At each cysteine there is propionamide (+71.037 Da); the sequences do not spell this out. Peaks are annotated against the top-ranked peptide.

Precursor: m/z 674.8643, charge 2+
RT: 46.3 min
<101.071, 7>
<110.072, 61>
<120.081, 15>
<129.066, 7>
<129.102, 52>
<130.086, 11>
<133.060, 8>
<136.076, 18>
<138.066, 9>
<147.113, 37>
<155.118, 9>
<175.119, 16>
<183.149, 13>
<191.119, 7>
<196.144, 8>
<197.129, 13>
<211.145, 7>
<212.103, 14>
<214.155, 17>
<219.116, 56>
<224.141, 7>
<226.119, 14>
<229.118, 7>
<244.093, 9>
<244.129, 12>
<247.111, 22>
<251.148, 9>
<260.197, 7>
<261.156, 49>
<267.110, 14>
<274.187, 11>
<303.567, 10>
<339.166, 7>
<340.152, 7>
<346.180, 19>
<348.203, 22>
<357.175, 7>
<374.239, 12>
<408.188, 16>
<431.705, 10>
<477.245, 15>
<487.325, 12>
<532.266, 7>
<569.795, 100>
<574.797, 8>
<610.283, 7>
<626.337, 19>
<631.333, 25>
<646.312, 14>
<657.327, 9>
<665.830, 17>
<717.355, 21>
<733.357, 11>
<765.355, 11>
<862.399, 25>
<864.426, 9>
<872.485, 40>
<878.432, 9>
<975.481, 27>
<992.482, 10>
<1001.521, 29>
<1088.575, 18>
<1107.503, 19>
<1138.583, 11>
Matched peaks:
- y11++, 569.795
- H immonium, 110.072
- y1-H2O, 129.102
- y2, 261.156
- y9, 872.485
- y1, 147.113
- y10, 1001.521
- b10, 975.481
- b9, 862.399
- b3, 348.203
- y12++, 626.337
- b11, 1088.575
- b4, 477.245
- int(HE), 267.110
- a2, 183.149
- y4, 487.325
- y2-NH3, 244.129
- y3, 374.239
- y11, 1138.583
- y1-NH3, 130.086
- b8, 733.357
- b9++, 431.705
- int(EGG), 244.093
- int(LH), 251.148
- int(GA-CO), 101.071
- b2, 211.145
- int(GA), 129.066
Best hit: PLHEGGAAELLNK (99%)
Modified residues: none
Molecular formula: C59H97N17O19
Error: -0.5 ppm
Matched intensity: 56%
Source protein: Leucine zipper transcription factor-like protein 1 (LZTFL1, Q3ZBL4)
Organism: Bos taurus
Precursor neutral mass: 1347.714 Da
Residues the ladder does not order: G5-A8

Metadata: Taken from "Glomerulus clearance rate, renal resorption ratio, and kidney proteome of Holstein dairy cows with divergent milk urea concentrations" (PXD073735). The sample is from Bos taurus. Experimental condition: strain: German Holstein; material: kidney cortex and medulla; medium: total mixed ration, 15% crude protein. Protein cleavage by trypsin. The spectra were recorded on Q Exactive HF.